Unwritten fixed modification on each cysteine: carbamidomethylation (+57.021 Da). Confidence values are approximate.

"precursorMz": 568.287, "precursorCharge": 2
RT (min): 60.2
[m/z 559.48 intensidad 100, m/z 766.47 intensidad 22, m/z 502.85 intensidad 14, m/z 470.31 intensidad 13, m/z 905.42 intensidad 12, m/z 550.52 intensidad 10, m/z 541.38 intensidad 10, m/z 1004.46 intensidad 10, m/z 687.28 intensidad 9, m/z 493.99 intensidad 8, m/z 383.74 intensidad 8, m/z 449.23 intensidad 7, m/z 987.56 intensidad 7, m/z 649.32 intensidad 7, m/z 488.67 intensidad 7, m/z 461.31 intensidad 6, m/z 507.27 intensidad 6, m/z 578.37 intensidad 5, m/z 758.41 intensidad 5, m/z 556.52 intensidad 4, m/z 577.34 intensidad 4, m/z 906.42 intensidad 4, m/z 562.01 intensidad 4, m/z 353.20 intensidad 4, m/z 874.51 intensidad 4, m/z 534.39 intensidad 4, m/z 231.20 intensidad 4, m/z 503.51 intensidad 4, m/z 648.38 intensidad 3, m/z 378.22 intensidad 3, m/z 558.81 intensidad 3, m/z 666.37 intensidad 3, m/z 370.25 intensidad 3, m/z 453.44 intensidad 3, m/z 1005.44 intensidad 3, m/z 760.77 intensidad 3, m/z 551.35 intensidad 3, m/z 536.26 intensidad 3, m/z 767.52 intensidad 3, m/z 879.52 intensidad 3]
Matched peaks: 231.20 -> y2, 378.22 -> y3, 449.23 -> y4, 577.34 -> y5, 648.38 -> y6, 687.28 -> b7, 758.41 -> b8, 905.42 -> b9, 1004.46 -> b10, 470.31 -> b5-H2O, 541.38 -> b6-H2O, 987.56 -> b10-NH3, 559.48 -> precursor-H2O²⁺, 906.42 -> b9 isotope, 1005.44 -> b10 isotope
Hits:
1. AITDSAQAM[Oxidation]VL - 99%
Modified residues: oxidation on M9; Elemental formula: C47H82N12O18S; Calculated monoisotopic mass: 1134.5591 Da; Matched intensity: 58%; Bond coverage: 6 of 10; From protein: Collagen alpha-1(XVIII) chain (COL18A1, P39060); Protein positions: 525-535; Neutral mass: 1134.559 Da; Order taken from the database: A1-S5

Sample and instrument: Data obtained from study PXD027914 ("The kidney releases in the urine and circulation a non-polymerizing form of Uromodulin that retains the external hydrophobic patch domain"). Sample species: Homo sapiens. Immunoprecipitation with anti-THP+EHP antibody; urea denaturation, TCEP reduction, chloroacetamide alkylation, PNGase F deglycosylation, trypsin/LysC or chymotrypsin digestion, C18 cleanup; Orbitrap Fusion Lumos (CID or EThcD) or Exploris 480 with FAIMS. Experimental condition: method: Orbitrap Fusion Lumos, chymotrypsin digest, CID. The digesting enzyme was chymotrypsin. The fragments were produced by CID. Fragment m/z values are accurate only to about 0.5.